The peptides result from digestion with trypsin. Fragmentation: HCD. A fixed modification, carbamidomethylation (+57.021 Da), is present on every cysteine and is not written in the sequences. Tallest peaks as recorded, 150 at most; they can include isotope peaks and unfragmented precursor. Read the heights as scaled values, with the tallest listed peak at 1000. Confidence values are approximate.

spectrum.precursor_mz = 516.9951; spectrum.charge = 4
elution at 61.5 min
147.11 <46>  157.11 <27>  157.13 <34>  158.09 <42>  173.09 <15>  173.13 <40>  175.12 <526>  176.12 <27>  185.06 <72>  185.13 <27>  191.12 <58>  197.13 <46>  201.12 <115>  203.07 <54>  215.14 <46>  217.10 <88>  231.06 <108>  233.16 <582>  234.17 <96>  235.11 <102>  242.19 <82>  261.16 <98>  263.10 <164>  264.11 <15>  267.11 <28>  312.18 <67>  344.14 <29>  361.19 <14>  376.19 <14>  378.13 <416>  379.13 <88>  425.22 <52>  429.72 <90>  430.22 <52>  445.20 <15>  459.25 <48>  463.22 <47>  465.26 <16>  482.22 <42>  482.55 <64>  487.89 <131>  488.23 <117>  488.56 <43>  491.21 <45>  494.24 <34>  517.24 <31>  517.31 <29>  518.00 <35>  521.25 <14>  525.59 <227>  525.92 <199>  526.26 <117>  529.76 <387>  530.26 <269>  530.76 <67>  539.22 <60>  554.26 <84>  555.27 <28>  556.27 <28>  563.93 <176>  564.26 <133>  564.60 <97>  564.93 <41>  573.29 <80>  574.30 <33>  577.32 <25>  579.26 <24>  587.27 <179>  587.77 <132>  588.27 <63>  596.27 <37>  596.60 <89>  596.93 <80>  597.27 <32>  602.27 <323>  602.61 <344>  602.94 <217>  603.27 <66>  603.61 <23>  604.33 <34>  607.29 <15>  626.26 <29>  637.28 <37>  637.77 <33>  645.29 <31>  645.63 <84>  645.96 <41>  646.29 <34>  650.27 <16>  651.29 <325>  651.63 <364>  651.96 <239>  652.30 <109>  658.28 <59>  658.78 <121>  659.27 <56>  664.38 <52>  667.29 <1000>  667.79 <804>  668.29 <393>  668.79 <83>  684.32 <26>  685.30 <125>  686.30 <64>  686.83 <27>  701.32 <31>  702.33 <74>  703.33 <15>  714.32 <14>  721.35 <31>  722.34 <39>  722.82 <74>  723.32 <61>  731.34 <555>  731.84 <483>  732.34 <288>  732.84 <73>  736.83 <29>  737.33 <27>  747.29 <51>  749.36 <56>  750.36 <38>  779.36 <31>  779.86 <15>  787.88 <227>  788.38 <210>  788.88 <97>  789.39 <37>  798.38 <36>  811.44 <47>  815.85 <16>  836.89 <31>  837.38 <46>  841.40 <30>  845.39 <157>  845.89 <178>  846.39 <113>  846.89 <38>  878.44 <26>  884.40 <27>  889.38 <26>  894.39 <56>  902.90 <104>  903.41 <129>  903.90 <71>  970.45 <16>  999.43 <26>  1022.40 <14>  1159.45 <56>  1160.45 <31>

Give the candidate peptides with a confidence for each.
LFDDLKCDAERENFHR
How sure: almost certain

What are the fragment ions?
y1 at 175.12, y2 at 312.18, y3 at 459.25, y4 at 573.29, y5 at 702.33, y6 2+ at 429.72, y7 2+ at 494.24, y8 2+ at 529.76, y9 2+ at 587.27, y10 2+ at 667.29, y11 2+ at 731.34, y11 3+ at 487.89, y12 2+ at 787.88, y12 3+ at 525.59, y13 2+ at 845.39, y13 3+ at 563.93, y14 2+ at 902.90, y14 3+ at 602.27, y15 3+ at 651.29, b2 at 261.16, b3 at 376.19, b4 at 491.21, y1-H2O at 157.11, y1-NH3 at 158.09, y4-NH3 at 556.27, y5-H2O at 684.32, y5-NH3 at 685.30, y6-NH3 at 841.40, y7-NH3 at 970.45, y10-H2O 2+ at 658.28, y10-NH3 2+ at 658.78, y11-H2O 2+ at 722.34, y11-NH3 2+ at 722.82, y12-NH3 2+ at 779.36, y14-NH3 2+ at 894.39, a2 at 233.16, a4 at 463.22, int DD-CO at 203.07, int DD at 231.06, int FD-CO at 235.11, int LK at 242.19, int FD at 263.10, int DDL at 344.14, int FDD at 378.13, int DLKC at 517.24, y1 M+1 at 176.12, a2 M+1 at 234.17, int FD M+1 at 264.11, int FDD M+1 at 379.13, y6 2+ M+1 at 430.22, y11 3+ M+1 at 488.23, y11 3+ M+2 at 488.56, y12 3+ M+1 at 525.92, y12 3+ M+2 at 526.26, y8 2+ M+1 at 530.26, y8 2+ M+2 at 530.76, y13 3+ M+1 at 564.26, y13 3+ M+2 at 564.60, y13 3+ M+3 at 564.93, y9 2+ M+1 at 587.77, y9 2+ M+2 at 588.27, y14 3+ M+1 at 602.61, y14 3+ M+2 at 602.94, y14 3+ M+3 at 603.27, y15 3+ M+1 at 651.63, y15 3+ M+2 at 651.96, y15 3+ M+3 at 652.30, y10-NH3 2+ M+1 at 659.27, y10 2+ M+1 at 667.79, y10 2+ M+2 at 668.29, y10 2+ M+3 at 668.79, y5-NH3 M+1 at 686.30, y5 M+1 at 703.33, y11-NH3 2+ M+1 at 723.32, y11 2+ M+1 at 731.84, y11 2+ M+2 at 732.34, y11 2+ M+3 at 732.84, y12-NH3 2+ M+1 at 779.86, y12 2+ M+1 at 788.38, y12 2+ M+2 at 788.88, y12 2+ M+3 at 789.39, y13 2+ M+1 at 845.89, y13 2+ M+2 at 846.39, y13 2+ M+3 at 846.89, y14 2+ M+1 at 903.41, y14 2+ M+2 at 903.90
Probably mixed in: HGGGTESLFFDKVR (3+), giving y4 at 517.31, b6 at 539.22, b7 at 626.26, y5 at 664.38, y6 at 811.44